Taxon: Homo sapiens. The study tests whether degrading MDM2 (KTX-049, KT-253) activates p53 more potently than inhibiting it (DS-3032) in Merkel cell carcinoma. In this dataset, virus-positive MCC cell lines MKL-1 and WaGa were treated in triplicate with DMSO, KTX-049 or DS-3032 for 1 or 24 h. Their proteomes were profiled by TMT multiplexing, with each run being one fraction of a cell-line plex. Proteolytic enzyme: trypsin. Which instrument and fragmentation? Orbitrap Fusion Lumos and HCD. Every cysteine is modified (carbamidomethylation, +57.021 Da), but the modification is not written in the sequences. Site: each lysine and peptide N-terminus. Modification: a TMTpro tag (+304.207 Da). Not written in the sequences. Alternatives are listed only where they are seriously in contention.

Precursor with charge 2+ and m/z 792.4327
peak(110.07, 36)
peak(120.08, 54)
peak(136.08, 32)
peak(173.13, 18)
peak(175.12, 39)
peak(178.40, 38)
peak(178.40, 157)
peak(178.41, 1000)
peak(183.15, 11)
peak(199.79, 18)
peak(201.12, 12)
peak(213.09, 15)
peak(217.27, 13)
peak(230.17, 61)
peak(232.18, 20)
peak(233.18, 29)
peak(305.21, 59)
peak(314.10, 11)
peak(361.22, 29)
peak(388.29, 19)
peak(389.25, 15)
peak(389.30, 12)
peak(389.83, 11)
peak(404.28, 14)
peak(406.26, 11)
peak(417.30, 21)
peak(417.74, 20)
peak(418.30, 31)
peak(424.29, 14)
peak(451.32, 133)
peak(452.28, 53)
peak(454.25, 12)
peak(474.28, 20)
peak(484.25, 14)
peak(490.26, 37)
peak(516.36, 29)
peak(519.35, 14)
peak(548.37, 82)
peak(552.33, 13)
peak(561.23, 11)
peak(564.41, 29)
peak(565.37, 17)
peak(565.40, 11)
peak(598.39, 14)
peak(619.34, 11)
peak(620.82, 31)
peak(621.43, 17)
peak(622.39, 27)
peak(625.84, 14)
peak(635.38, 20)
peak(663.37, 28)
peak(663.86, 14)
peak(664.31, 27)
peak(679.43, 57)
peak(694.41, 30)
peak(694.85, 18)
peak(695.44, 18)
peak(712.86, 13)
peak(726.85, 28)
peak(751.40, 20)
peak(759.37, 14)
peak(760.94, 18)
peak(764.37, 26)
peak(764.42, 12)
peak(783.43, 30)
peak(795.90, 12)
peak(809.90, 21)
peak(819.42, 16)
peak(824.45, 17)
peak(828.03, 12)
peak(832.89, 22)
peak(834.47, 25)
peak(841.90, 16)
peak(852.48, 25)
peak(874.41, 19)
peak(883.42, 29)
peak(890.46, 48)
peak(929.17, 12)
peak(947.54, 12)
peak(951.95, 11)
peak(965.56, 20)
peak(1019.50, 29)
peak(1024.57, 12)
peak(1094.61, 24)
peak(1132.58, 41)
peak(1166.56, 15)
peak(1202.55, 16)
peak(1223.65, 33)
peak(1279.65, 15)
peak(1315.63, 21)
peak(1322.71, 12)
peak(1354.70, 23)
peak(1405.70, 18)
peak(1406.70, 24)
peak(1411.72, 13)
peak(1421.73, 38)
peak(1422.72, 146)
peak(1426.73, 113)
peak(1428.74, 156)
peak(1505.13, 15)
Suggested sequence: FLEASLEEVSR
Match confidence: 99%
PTMs: only the fixed ones; Monoisotopic mass: 1582.8527 Da; Share of listed intensity explained: 17%; Bonds covered: 10 of 10; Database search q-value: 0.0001; Order not fixed by the main ion series: none
Fragment matches:
imm. F: 120.08
y1: 175.12
cleaved tag: 305.21
y3: 361.22
a1: 424.29
b1: 452.28
y4: 490.26
b2: 565.37
b3: 694.41
prec-18^2: 783.43
y7: 819.42
b5-18: 834.47
b5: 852.48
y8: 890.46
b6-18: 947.54
b6: 965.56
y9: 1019.50
b7: 1094.61
y10: 1132.58
b8: 1223.65
b9: 1322.71